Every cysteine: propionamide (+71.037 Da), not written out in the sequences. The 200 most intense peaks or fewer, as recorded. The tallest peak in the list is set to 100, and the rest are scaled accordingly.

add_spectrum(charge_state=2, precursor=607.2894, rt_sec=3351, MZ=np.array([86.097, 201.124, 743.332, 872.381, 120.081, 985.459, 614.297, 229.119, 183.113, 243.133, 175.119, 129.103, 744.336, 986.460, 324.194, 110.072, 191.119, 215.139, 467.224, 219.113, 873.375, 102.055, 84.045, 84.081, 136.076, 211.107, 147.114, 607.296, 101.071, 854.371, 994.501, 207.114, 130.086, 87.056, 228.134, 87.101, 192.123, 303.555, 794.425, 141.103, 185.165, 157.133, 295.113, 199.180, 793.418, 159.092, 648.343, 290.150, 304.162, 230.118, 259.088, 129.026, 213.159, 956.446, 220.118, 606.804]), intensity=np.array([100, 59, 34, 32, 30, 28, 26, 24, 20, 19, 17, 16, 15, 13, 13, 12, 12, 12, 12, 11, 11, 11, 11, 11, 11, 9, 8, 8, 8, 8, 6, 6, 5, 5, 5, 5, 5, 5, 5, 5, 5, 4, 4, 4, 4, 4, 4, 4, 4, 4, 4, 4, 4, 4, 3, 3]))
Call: EVLEEFYER
Probability correct: 99%
Chemical formula: C55H80N12O19 | Theoretical neutral mass: 1212.5663 Da | Precursor error: -1.7 ppm | Explained intensity: 70% | Cleavages seen: 7 of 8 | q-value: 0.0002 | Organism: Bos taurus
Annotation: 84.045 imm. E-H2O | 86.097 imm. L/I | 87.101 imm. L/I isotope | 102.055 a1 | 120.081 imm. F | 136.076 imm. Y | 175.119 y1 | 185.165 internal VL-CO | 201.124 a2 | 211.107 b2-H2O | 213.159 internal VL | 215.139 internal LE-CO | 229.119 b2 | 243.133 internal LE | 304.162 y2 | 324.194 b3-H2O | 467.224 y3 | 614.297 y4 | 743.332 y5 | 744.336 y5 isotope | 854.371 y6-H2O | 872.381 y6 | 985.459 y7 | 986.460 y7 isotope

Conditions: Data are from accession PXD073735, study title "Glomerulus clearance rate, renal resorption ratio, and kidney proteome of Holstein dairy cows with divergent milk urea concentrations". Material from Bos taurus was analysed. The digestion used trypsin. Instrument: Q Exactive HF.